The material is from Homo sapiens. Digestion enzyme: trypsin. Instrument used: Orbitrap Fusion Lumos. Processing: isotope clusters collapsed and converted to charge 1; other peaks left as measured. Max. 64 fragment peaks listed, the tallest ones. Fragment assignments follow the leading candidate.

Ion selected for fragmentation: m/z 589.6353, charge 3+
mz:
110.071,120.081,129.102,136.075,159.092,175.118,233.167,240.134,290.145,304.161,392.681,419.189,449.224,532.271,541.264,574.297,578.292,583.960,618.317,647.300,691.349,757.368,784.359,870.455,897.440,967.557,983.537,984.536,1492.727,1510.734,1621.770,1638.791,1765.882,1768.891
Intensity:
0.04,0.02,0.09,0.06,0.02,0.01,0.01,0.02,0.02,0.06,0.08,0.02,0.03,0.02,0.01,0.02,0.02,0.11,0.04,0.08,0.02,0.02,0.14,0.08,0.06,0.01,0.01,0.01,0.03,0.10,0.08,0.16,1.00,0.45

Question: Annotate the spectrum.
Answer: [(110.071, "H immonium"), (120.081, "b2-H2O++"), (175.118, "y1"), (240.134, "b2-NH3"), (290.145, "y2"), (392.681, "y6++"), (419.189, "y3"), (449.224, "y7++"), (532.271, "y4"), (583.960, "p-NH3+++"), (618.317, "b10++"), (647.300, "y5"), (691.349, "y11++"), (757.368, "b6"), (784.359, "y6"), (870.455, "b7"), (897.440, "y7"), (983.537, "b8"), (984.536, "b8 13C"), (1492.727, "y12-H2O"), (1510.734, "y12"), (1621.770, "y13-NH3"), (1638.791, "y13")]

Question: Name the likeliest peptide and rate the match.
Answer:
  KQELEEILHDLES[+27.9949]R (90%)

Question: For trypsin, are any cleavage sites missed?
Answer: The number of missed sites is 1: after K1.